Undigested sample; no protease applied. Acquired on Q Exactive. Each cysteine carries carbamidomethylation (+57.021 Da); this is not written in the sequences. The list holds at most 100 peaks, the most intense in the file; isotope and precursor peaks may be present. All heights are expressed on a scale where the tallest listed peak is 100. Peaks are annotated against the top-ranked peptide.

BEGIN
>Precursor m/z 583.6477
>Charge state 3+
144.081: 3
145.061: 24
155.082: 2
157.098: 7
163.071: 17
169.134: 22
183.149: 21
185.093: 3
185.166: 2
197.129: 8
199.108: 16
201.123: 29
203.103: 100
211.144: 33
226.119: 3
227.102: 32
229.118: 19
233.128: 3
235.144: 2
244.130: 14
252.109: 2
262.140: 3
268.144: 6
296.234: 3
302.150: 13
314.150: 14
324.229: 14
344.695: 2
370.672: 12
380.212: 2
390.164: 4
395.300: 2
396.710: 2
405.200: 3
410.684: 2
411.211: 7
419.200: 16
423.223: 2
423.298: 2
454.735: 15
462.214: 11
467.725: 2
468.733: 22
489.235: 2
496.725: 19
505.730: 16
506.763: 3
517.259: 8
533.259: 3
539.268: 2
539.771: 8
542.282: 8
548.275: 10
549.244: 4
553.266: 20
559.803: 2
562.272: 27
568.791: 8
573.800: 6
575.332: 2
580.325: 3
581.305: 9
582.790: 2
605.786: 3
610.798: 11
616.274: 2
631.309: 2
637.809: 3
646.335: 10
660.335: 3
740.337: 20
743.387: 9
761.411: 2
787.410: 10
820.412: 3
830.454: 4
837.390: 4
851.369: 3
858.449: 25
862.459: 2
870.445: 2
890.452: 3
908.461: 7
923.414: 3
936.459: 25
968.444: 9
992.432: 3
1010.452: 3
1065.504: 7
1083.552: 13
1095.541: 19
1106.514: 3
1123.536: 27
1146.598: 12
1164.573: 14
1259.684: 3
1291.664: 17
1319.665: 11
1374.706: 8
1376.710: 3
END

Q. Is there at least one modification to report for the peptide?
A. No.

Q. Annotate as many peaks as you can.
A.
mz,ion
163.071,y2
262.140,y3
229.118,b2
489.235,b4
968.444,b8
1065.504,b9
533.259,b9++
1164.573,b10
631.309,b11++
1374.706,b12
145.061,y2-H2O
244.130,y3-H2O
201.123,a2

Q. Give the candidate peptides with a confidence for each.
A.
* VEPYEVHNPVPLIVGS (high, 99%)

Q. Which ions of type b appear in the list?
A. b2, b4, b8, b9, b10, b11 and b12.

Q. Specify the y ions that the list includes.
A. y2 and y3.